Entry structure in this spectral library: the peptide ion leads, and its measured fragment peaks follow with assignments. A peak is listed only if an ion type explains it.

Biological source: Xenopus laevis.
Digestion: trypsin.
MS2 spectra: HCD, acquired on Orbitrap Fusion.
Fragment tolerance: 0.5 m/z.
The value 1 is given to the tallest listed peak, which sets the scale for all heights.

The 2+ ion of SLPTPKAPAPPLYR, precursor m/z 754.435
173.08|0.22 a2+
175.02|0.15 y1+
201.11|0.12 b2+
381.12|0.06 b4-H2O+
399.05|0.05 b4+
442.73|0.07 y8++
555.41|0.63 y10++
645.40|0.42 y5+
646.27|0.10 y5+ isotope
654.46|0.55 y12++
695.30|0.12 b7+
745.36|0.19 p-H2O++
813.33|1.00 y7+
814.30|0.50 y7+ isotope
884.34|0.41 y8+
885.29|0.22 y8+ isotope
1012.54|0.06 y9+
1109.51|0.50 y10+
1210.58|0.11 y11+
1211.65|0.08 y11+ isotope
1307.65|0.11 y12+
Confidence in the match: confident, 99%

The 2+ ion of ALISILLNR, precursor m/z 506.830
157.08|0.65 a2+
175.08|0.15 y1+
185.10|0.51 b2+
272.11|0.11 y2-NH3+
385.13|0.13 b4+
402.21|0.27 y3+
515.24|0.54 y4+
611.46|0.05 b6+
628.30|0.36 y5+
629.21|0.07 y5+ isotope
715.35|1.00 y6+
716.27|0.60 y6+ isotope
828.43|0.57 y7+
829.39|0.25 y7+ isotope
Confidence in the match: confident, 99%